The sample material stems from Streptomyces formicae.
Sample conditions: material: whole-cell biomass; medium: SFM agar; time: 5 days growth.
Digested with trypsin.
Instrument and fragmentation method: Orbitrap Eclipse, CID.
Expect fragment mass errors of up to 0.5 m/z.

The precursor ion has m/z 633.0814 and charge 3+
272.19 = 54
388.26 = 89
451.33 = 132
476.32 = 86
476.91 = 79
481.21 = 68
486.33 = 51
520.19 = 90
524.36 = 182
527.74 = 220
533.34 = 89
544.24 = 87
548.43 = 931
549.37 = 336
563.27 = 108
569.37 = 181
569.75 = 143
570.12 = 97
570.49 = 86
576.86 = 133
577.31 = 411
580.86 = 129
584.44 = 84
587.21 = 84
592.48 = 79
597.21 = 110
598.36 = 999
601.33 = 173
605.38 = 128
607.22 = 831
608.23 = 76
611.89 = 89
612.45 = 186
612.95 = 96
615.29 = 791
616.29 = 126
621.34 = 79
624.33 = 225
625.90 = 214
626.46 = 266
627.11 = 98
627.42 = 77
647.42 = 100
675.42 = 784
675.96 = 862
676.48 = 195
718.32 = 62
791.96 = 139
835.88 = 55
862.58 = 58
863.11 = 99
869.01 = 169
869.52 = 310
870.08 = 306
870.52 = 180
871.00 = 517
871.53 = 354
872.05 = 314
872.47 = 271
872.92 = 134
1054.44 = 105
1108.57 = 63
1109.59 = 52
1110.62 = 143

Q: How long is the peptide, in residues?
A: The peptide has 9 residues.

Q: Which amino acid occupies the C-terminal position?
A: Lysine, written K.

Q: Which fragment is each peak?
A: y1 (451.33), y2 (548.43), y3 (647.42), y8^2+ (580.86), b3^2+ (476.32), b5^2+ (569.37), b6^2+ (625.90), b7^2+ (675.42), y2 13C (549.37)

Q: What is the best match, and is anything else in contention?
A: [+304.2071]-K[+304.2071]TLGELVPK[+304.2071]
Certainty: very strong, 99%

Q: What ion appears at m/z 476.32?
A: m/z 476.32 = b3^2+; the first 3 residues (KTL), charge 2+.

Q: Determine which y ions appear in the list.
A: y1, y2, y3 and y8.